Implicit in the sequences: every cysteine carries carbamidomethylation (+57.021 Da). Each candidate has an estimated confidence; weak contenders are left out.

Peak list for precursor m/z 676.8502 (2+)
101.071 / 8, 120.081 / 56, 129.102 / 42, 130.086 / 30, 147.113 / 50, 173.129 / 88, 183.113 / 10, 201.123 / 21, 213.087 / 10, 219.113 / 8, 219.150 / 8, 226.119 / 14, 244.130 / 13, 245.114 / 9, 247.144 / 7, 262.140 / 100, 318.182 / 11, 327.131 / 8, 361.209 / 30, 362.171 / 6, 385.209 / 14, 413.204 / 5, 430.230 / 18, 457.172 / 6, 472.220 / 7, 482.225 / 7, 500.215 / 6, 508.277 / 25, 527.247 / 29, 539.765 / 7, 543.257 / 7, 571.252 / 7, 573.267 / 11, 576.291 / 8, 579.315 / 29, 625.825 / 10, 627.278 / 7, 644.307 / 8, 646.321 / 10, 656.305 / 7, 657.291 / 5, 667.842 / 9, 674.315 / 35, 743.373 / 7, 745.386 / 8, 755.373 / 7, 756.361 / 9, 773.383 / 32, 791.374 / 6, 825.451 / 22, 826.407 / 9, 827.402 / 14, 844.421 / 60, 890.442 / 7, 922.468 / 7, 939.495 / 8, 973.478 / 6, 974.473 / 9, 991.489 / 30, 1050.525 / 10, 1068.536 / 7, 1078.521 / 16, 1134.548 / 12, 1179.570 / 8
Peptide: no reliable match
Observed mass: 1351.686 Da

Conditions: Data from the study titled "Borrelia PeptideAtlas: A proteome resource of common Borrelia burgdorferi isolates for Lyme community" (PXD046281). Organism: Borreliella burgdorferi. Recorded for this sample: run type: fraction series; strain: B31-5A4; extract: total proteome, high pH reversed-phase fractionation; fraction: fraction 5.